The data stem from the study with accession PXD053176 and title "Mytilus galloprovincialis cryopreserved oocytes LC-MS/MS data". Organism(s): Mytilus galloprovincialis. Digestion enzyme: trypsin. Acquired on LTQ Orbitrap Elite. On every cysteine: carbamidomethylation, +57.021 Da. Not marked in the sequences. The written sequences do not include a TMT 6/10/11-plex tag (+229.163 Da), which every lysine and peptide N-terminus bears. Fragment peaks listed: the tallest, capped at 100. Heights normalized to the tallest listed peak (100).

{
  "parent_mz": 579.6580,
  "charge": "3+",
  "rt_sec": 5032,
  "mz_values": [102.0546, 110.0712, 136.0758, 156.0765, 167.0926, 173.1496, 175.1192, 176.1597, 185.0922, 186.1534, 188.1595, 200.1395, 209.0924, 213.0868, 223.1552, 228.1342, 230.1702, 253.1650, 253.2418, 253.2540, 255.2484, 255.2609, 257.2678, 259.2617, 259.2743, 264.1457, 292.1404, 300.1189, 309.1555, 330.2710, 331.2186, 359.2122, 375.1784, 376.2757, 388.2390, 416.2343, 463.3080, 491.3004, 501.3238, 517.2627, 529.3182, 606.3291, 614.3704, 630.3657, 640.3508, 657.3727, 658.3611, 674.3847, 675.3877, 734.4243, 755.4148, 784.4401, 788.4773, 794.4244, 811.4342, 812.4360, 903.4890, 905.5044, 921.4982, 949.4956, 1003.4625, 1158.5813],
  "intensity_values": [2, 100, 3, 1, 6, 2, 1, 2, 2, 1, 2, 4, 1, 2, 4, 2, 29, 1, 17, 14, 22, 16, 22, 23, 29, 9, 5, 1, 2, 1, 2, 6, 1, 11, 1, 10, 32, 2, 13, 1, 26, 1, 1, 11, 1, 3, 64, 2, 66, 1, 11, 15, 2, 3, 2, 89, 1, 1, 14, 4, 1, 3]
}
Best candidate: EGIEPGHIPDSK
Assignment confidence: firm, 99%
Theoretical neutral mass: 1735.9510 Da | Precursor error: +0.6 ppm | Matched intensity: 73% | Observed mass: 1735.952 Da
Peak annotations:
immonium H: 110.07
b6: 812.44
y4: 675.39
b4: 658.36
y2: 463.31
cleaved tag: 230.17
b3: 529.32
a6: 784.44
a7: 921.50
a3: 501.32
b5: 755.41
a4: 630.37
y1: 376.28
b2: 416.23
b1: 359.21
internal PGH: 292.14
y2-H2O^2: 223.16
b7: 949.50
b6-H2O: 794.42
y4-H2O: 657.37
y5: 788.48
internal PD-CO: 185.09
internal PD: 213.09
immonium E: 102.05
a1: 331.22
b4-H2O: 640.35
internal PDS: 300.12
a2: 388.24